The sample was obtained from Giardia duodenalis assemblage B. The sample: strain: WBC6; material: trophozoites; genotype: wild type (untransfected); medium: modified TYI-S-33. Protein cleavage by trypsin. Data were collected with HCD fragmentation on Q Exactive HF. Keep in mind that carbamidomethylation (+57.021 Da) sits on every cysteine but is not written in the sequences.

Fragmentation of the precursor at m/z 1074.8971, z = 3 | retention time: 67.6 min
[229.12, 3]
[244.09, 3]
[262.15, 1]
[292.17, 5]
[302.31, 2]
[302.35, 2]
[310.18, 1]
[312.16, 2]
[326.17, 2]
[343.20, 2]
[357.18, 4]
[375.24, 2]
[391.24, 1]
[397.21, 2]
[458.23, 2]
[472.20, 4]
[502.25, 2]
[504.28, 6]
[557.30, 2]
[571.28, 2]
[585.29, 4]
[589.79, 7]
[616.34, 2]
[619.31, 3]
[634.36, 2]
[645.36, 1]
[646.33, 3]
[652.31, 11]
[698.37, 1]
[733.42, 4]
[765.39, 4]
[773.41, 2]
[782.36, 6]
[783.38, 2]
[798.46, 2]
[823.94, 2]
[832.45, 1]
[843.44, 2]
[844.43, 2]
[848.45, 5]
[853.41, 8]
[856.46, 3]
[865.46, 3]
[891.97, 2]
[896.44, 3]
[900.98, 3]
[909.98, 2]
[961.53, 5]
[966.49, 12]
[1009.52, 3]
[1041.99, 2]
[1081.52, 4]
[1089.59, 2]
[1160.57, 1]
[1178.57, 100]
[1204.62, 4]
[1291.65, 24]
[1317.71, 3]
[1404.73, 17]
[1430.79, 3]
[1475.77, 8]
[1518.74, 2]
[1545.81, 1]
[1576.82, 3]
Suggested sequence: YKVGSVVDIQDILDTTAILPDLAYDEISR, near certain
Precursor error: -0.4 ppm
Backbone bonds with an ion: 24 of 28
Precursor neutral mass: 3221.669 Da
Order not fixed by the main ion series: Y1-K2, G4-V6, S28-R29
Peaks accounted for: y2 at 262.15, y3 at 375.24, y4 at 504.28, y5 at 619.31, y6 at 782.36, y7 at 853.41, y8 at 966.49, y9 at 1081.52, y10 at 1178.57, y10 2+ at 589.79, y11 at 1291.65, y11 2+ at 646.33, y12 at 1404.73, y13 at 1475.77, y14 at 1576.82, b2 at 292.17, b3 at 391.24, b6 at 634.36, b7 at 733.42, b8 at 848.45, b9 at 961.53, b10 at 1089.59, b11 at 1204.62, b12 at 1317.71, b13 at 1430.79, b14 at 1545.81, b14 2+ at 773.41, b15 2+ at 823.94, b17 2+ at 909.98, y10-H2O at 1160.57, b6-H2O at 616.34, b16-H2O 2+ at 865.46, b17-H2O 2+ at 900.98, int DI at 229.12, int QD at 244.09, int LPD at 326.17, int VGSV at 343.20, int DIQ at 357.18, int PDLA at 397.21, int DIQD at 472.20